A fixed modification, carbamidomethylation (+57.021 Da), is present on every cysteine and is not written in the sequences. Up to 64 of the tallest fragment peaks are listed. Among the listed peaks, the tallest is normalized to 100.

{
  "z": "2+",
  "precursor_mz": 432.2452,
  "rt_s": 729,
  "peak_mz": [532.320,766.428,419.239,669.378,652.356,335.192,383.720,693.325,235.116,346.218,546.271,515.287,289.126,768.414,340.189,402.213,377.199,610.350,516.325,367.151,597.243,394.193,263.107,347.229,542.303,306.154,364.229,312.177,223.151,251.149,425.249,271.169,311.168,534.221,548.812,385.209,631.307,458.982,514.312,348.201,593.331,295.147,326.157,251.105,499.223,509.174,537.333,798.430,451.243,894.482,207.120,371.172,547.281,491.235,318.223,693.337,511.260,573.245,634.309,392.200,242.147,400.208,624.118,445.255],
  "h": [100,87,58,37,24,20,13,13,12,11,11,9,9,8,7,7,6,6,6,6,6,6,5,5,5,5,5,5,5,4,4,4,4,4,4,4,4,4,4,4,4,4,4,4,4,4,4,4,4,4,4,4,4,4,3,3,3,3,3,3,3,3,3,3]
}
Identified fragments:
m/z 532.32: y4
m/z 766.43: y6
m/z 419.24: y3
m/z 669.38: y5
m/z 652.36: y5-NH3
m/z 335.19: y5(2+)
m/z 383.72: y6(2+)
m/z 235.12: int PH
m/z 289.13: y2-NH3
m/z 402.21: y3-NH3
m/z 306.15: y2
m/z 364.23: int HLI
m/z 223.15: int HL-CO
m/z 251.15: int HL
m/z 514.31: y4-H2O
m/z 348.20: int PHL
m/z 207.12: int PH-CO
m/z 445.26: b4
Sequences that fit: {"PPHLIMR": "99%"}
Formula: C39H66N12O8S
Mass error: -10.3 ppm

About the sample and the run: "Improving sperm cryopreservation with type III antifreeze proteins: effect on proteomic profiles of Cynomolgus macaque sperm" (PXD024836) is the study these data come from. Proteolytic enzyme: trypsin. Tandem mass spectra were obtained on timsTOF Pro.